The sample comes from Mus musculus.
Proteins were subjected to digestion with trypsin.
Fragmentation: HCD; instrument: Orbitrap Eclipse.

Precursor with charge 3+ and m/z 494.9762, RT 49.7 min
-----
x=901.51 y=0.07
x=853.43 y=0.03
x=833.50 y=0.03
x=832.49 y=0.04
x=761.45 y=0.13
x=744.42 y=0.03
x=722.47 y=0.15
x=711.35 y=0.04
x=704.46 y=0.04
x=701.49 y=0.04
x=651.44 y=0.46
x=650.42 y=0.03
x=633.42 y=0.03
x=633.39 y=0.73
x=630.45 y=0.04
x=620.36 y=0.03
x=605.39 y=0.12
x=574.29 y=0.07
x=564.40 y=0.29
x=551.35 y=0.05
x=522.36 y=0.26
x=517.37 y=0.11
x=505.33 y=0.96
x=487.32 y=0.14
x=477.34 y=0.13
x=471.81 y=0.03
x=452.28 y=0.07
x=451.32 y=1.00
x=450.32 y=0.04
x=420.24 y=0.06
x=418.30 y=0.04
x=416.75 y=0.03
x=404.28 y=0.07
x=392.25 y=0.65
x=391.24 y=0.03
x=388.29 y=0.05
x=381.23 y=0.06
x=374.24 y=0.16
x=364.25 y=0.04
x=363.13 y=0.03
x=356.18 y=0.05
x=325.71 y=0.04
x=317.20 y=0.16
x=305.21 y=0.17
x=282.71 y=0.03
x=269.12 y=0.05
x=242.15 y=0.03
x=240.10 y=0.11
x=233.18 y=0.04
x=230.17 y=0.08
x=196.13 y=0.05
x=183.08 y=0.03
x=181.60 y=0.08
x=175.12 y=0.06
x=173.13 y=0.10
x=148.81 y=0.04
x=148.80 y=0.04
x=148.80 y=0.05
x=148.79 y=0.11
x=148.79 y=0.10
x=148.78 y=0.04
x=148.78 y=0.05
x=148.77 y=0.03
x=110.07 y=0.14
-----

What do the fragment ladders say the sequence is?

The uncharged mass of the precursor at m/z 494.9762 (3+) is 1481.907 Da.

From the C-terminus, the y series, with water plus one proton (19.018) as its origin:
y1 451.32: +432.30 = K(+304.21)
y2 564.40: +113.08 = L/I
y3 651.44: +87.04 = S
y4 722.47: +71.03 = A
Remainder from the last y ion to MH+: 760.44 = an open gap

Reading from the N-terminal end, the b series starts at a proton (1.007):
b1 392.25: +391.24 = S with the terminal +304.21
b2 505.33: +113.08 = L/I
b3 633.39: +128.06 = Q
b4 761.45: +128.06 = Q
b5 832.49: +71.04 = A
Going from the last b ion to the whole peptide (MH+ minus water): 632.41 = an open gap

The sequence assigned to this spectrum is (tmtpro)-SLQQASLK(tmtpro), and its computed mass is 1481.906 Da. The ladders do not distinguish L from I.

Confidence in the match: confident
Peak labels: 242.15: internal LQ; 282.71: y2^2; 305.21: tag ion; 364.25: a1; 392.25: b1; 451.32: y1; 477.34: a2; 487.32: b2-H2O; 505.33: b2; 564.40: y2; 605.39: a3; 633.39: b3; 633.42: y3-H2O; 651.44: y3; 704.46: y4-H2O; 722.47: y4; 744.42: b4-NH3; 761.45: b4; 832.49: b5; 833.50: y5-NH3; 901.51: b6-H2O